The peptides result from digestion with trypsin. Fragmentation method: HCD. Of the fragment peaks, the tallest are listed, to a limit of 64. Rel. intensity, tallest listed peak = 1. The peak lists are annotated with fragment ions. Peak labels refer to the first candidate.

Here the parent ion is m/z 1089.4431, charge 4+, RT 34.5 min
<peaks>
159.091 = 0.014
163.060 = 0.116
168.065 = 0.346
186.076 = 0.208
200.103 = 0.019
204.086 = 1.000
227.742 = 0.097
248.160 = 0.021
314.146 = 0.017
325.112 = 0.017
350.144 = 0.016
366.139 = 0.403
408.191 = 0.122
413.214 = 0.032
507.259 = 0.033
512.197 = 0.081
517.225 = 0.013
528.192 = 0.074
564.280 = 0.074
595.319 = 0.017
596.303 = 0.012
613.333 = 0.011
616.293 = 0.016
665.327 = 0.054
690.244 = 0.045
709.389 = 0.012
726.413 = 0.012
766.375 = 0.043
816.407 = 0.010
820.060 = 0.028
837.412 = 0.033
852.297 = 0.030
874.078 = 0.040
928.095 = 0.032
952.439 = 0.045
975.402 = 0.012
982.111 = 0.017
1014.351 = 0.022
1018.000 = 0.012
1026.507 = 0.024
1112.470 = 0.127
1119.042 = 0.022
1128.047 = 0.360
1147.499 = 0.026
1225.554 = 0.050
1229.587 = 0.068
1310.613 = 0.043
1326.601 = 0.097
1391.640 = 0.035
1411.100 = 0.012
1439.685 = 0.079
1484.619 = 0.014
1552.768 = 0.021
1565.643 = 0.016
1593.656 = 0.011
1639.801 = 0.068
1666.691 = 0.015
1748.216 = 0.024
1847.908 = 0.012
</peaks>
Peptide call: unknown
Neutral mass: 4353.743 Da